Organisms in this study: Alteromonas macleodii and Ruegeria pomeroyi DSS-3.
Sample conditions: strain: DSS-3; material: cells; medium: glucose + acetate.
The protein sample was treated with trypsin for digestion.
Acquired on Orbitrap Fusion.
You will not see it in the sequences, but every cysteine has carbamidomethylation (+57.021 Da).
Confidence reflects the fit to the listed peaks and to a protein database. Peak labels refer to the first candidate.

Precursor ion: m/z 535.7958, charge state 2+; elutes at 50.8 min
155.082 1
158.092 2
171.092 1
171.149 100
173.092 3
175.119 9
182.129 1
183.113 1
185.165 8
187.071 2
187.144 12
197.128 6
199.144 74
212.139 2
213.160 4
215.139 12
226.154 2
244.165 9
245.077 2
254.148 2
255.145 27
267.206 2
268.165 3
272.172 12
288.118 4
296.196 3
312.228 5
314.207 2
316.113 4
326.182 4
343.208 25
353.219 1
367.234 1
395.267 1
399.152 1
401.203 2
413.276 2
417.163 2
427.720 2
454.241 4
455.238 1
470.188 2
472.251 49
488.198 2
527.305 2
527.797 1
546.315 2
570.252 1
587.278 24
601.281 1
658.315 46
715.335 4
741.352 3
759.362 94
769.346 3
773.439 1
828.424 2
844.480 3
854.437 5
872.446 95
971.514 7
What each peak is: y1 175.119, y2 272.172, y3 343.208, y4 472.251, y5 587.278, y6 658.315, y7 759.362, y8 872.446, y9 971.514, b2 199.144, b3 312.228, b4 413.276, y1-NH3 158.092, y2-NH3 255.145, y3-NH3 326.182, y4-H2O 454.241, y5-NH3 570.252, y7-H2O 741.352, y8-H2O 854.437, y8-H2O^2 427.720, b4-H2O 395.267, a2 171.149, internal-TA-H2O 155.082, internal-TA 173.092, internal-VI-CO 185.165, internal-AD 187.071, internal-IT-CO 187.144, internal-IT-H2O 197.128, internal-VI 213.160, internal-IT 215.139, internal-DE 245.077, internal-TAD 288.118, internal-VIT-H2O 296.196, internal-VIT 314.207, internal-ADE 316.113, internal-ITAD 401.203, internal-TADE 417.163
Peptide matches:
1) VVITADEAPR | secure, 99%
Molecular formula: C46H79N13O16
Monoisotopic mass: 1069.5768 Da
Mass error: +0.3 ppm
Intensity explained: 93%
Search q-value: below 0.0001
Organism: Ruegeria pomeroyi